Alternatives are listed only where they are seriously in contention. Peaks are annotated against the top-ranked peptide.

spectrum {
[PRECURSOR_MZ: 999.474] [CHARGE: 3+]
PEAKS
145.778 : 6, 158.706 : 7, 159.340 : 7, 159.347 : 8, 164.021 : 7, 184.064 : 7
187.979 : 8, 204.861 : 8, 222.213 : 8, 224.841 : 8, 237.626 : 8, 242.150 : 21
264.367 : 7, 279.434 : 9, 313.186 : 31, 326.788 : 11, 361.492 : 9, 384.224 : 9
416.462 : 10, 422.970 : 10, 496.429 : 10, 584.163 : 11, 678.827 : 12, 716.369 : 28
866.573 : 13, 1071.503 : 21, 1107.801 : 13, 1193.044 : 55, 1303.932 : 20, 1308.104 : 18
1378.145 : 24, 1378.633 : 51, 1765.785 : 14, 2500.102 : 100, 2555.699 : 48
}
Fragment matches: y8 716.369; y15^2+ 678.827; y23^2+ 1071.503; y25^2+ 1193.044; y26 2500.102; y29^2+ 1378.145; b2 242.150; b3 313.186; b4 384.224
Candidate peptides:
#1 LQAALDNEAGGRPAM[+15.9949]EPGNGSLDLGGDAAGR, 90%
Cleavages seen: 8 of 30 | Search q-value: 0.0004 | From protein: Heterogeneous nuclear ribonucleoprotein U (Hnrnpu, Q8VEK3) | Residues whose order the peaks leave open: L1-Q2, N7-E8, A9-E16, P17-D23, L24-R31

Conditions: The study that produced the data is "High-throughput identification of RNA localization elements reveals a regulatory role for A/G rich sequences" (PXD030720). Taxon: Mus musculus. The study identifies RNA sequence elements in mouse 3′ UTRs that direct transcripts to neurites, using a massively parallel reporter assay in neuronal cell lines. Proteins binding the identified localization elements were found by pull-down with desthiobiotinylated RNA probes from lysates of differentiated CAD or N2a cells, followed by LC-MS/MS. Experimental condition: material: RNA pull-down eluate from differentiated neuronal cell lysate; extract: desthiobiotinylated RNA affinity purification. The sample was digested using trypsin. MS used: Q Exactive HF. Where isotope peaks gave a fragment's charge, it was converted to its singly charged m/z.